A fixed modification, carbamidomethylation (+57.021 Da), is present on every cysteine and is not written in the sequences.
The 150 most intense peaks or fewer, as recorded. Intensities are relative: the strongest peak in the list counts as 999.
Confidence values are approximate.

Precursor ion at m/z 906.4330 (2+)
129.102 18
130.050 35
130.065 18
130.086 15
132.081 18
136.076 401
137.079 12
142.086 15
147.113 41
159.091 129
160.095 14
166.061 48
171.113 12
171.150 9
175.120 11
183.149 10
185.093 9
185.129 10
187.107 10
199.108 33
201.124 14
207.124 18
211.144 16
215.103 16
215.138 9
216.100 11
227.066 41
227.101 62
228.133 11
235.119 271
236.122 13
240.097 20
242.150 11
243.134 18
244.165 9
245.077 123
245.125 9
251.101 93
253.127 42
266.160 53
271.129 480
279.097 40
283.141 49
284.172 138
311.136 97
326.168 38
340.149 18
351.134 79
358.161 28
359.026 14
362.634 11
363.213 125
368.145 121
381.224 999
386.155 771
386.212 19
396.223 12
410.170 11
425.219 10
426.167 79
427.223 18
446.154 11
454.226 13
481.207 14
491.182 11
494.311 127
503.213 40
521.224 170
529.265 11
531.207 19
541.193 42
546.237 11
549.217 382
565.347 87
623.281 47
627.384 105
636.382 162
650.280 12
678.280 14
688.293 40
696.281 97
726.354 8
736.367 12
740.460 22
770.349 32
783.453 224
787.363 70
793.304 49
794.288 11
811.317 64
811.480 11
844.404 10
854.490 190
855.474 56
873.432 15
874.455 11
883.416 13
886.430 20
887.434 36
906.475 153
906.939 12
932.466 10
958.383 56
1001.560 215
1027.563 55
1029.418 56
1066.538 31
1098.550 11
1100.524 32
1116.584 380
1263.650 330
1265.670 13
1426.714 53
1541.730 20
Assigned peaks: y1 (147.11) | y2 (284.17) | y3 (381.22) | y4 (494.31) | y5 (565.35) | y6 (636.38) | y7 (783.45) | y8 (854.49) | y9 (1001.56) | y10 (1116.58) | y11 (1263.65) | y12 (1426.71) | y13 (1541.73) | b1 (142.09) | b2 (271.13) | b3 (386.16) | b4 (549.22) | b5 (696.28) | b6 (811.32) | b7 (958.38) | b8 (1029.42) | y1-18 (129.10) | y1-17 (130.09) | y2-18 (266.16) | y3-18 (363.21) | b3-18 (368.15) | b4-18 (531.21) | b5-18 (678.28) | b6-18 (793.30) | a2 (243.13) | a3 (358.16) | a4 (521.22) | int(LP-28) (183.15) | int(AL) (185.13) | int(PH-28) (207.12) | int(LP) (211.14) | int(ED-18) (227.07) | int(PH) (235.12) | int(ED) (245.08) | int(DY-28) (251.10) | int(DY) (279.10) | int(FDF) (410.17) | int(DYF) (426.17) | int(FDFA) (481.21) | int(DYFD) (541.19) | imm(Y) (136.08) | imm(Y) M+1 (137.08) | int(PH) M+1 (236.12)
Putative peptide: [Formyl]-IEDYFDFAFAALPHK (0.85); anything else (0.15)
Monoisotopic mass: 1810.8566 Da; Error: -2.9 ppm; Explained intensity: 78%; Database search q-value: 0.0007

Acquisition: Taxon: Sordaria macrospora. Sample details: material: mycelium; medium: biomalt maize medium (BMM), liquid; time: 3 days growth; extract: anti-TagRFP-T pulldown, in-gel tryptic digest. Peptides were generated by digestion with trypsin. What were the spectra measured on? Q Exactive HF. Multiply charged fragments may be listed at their singly charged m/z, since the data were charge-deconvoluted.